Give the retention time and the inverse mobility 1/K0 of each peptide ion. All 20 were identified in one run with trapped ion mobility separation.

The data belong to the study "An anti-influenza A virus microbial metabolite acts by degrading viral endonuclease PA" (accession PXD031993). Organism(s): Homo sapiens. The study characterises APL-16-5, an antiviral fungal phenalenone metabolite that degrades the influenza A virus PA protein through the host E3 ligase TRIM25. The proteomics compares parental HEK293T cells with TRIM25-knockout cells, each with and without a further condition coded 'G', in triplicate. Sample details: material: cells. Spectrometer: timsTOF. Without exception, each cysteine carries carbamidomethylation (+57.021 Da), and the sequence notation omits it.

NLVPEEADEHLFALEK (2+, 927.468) RT 56.4 min; 1/K0 = 1.194
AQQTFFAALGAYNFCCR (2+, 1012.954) RT 76.1 min; 1/K0 = 1.178
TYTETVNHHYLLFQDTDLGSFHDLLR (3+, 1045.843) RT 69.3 min; 1/K0 = 1.147
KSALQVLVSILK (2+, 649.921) RT 79.6 min; 1/K0 = 0.977
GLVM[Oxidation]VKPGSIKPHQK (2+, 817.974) RT 12.4 min; 1/K0 = 1.084
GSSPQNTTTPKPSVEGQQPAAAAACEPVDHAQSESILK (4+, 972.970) RT 33.2 min; 1/K0 = 1.127
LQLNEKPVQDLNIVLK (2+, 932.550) RT 58.0 min; 1/K0 = 1.168
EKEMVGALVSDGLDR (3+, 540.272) RT 41.7 min; 1/K0 = 0.795
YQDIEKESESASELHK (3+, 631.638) RT 16.3 min; 1/K0 = 0.893
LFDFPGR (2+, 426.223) RT 48.1 min; 1/K0 = 0.807
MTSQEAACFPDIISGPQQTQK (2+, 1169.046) RT 53.9 min; 1/K0 = 1.282
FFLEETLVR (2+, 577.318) RT 63.8 min; 1/K0 = 0.912
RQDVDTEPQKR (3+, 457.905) RT 6.5 min; 1/K0 = 0.795
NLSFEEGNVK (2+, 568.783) RT 27.5 min; 1/K0 = 0.887
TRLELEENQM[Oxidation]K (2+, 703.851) RT 12.8 min; 1/K0 = 0.995
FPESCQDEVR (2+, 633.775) RT 16.8 min; 1/K0 = 0.951
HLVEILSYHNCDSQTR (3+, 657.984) RT 30.0 min; 1/K0 = 0.922
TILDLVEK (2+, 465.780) RT 52.4 min; 1/K0 = 0.828
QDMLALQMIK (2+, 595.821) RT 59.6 min; 1/K0 = 0.898
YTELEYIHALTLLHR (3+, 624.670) RT 63.5 min; 1/K0 = 0.890